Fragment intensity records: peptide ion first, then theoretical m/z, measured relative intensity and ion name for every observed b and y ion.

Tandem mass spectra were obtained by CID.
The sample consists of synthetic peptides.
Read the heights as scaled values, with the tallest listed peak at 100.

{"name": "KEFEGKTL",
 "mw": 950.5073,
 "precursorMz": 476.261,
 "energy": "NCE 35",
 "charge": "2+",
 "mass_to_charge": [209.637, 233.150, 258.145, 274.158, 296.142, 347.692, 360.190, 361.245, 405.213, 410.714, 412.213, 418.266, 534.256, 547.309, 591.277, 694.377, 719.372, 820.420, 823.420],
 "intensity": [1, 39, 7, 1, 1, 2, 3, 3, 7, 40, 1, 27, 13, 10, 8, 63, 100, 2, 67],
 "annotation": ["y4^2+", "y2", "b2", "y5^2+", "b5^2+", "y6^2+", "b6^2+", "y3", "b3", "b7^2+", "y7^2+", "y4", "b4", "y5", "b5", "y6", "b6", "b7", "y7"]}

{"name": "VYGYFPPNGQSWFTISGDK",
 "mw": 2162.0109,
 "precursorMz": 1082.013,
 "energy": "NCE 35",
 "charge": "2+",
 "mass_to_charge": [319.161, 320.160, 406.193, 483.224, 519.277, 520.756, 613.296, 620.325, 630.292, 670.318, 718.844, 727.345, 767.370, 767.393, 824.398, 840.904, 922.436, 938.441, 950.947, 953.473, 995.462, 1032.479, 1040.505, 1123.521, 1210.553, 1225.585, 1339.628, 1396.632, 1436.680, 1533.733, 1543.700, 1680.802, 1757.832, 1844.864, 1901.886],
 "intensity": [1, 1, 6, 3, 4, 1, 3, 6, 14, 4, 7, 4, 100, 100, 5, 27, 43, 9, 20, 13, 9, 8, 21, 4, 5, 16, 5, 3, 10, 73, 3, 5, 5, 1, 1],
 "annotation": ["y3", "b3", "y4", "b4", "y5", "y9^2+", "y11^2+", "y6", "b5", "y12^2+", "y13^2+", "b6", "y14^2+", "y7", "b7", "y15^2+", "y16^2+", "b8", "y17^2+", "y8", "b9", "y18^2+", "y9", "b10", "b11", "y11", "y12", "b12", "y13", "y14", "b13", "y15", "b15", "b16", "b17"]}

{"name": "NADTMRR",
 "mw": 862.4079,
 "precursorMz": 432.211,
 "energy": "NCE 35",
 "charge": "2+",
 "mass_to_charge": [175.119, 186.087, 282.158, 301.114, 331.220, 339.671, 345.155, 375.190, 402.162, 462.261, 533.202, 563.308, 678.335, 689.304, 749.372],
 "intensity": [14, 6, 100, 3, 8, 15, 2, 9, 8, 3, 2, 5, 6, 15, 1],
 "annotation": ["y1", "b2", "y4^2+", "b3", "y2", "y5^2+", "b6^2+", "y6^2+", "b4", "y3", "b5", "y4", "y5", "b6", "y6"]}

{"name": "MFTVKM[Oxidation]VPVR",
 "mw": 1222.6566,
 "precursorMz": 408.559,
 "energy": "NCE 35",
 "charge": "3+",
 "mass_to_charge": [175.119, 186.124, 235.658, 274.187, 279.116, 304.167, 309.176, 371.240, 373.223, 377.685, 380.164, 422.757, 427.219, 470.309, 473.281, 479.232, 525.280, 546.815, 607.327, 617.344, 745.439, 754.363, 853.431],
 "intensity": [3, 7, 2, 2, 20, 1, 5, 34, 10, 4, 9, 10, 8, 4, 100, 2, 1, 69, 2, 2, 1, 3, 1],
 "annotation": ["y1", "y3^2+", "y4^2+", "y2", "b2", "b5^2+", "y5^2+", "y3", "y6^2+", "b6^2+", "b3", "y7^2+", "b7^2+", "y4", "y8^2+", "b4", "b9^2+", "y9^2+", "b5", "y5", "y6", "b6", "b7"]}